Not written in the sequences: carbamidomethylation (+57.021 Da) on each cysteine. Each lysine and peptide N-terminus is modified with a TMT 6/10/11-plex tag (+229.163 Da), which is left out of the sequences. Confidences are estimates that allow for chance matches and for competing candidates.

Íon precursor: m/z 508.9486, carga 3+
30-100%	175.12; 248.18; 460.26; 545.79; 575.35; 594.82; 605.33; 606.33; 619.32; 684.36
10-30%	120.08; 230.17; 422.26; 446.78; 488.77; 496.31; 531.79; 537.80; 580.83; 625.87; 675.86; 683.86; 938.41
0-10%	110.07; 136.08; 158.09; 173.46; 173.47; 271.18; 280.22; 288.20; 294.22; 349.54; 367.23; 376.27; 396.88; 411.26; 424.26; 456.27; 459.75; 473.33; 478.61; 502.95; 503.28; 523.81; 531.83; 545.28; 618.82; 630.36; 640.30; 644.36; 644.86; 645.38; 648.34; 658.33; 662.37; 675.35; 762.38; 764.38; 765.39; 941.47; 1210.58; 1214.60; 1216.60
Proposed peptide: KGCDGNFLR [confident, 99%]
Calculated monoisotopic mass: 1523.8284 Da | Error: -2.9 ppm | Intensity explained: 38% | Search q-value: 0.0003 | Stretches of unproven order: G2-D4
Peaks accounted for:
120.08 F immonium
158.09 y1-NH3
175.12 y1
230.17 tag ion
271.18 y2-NH3
288.20 y2
294.22 b1 2+
460.26 b4 2+
488.77 b5 2+
502.95 precursor-H2O 3+
503.28 precursor-NH3 3+
545.79 b6 2+
606.33 y5
619.32 b7 2+
675.86 b8 2+
938.41 y8

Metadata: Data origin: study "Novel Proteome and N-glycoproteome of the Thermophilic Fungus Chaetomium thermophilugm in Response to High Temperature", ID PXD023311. The sample comes from Thermochaetoides thermophila. Recorded for this sample: strain: CGMCC 3.17990; material: mycelium; medium: CCM medium; time: 3 days growth; temperature: 30, 50 and 55 °C mixed in one TMT set; fraction: 17. Digestion protease: trypsin. Tandem mass spectra were obtained on Q Exactive Plus by means of HCD fragmentation.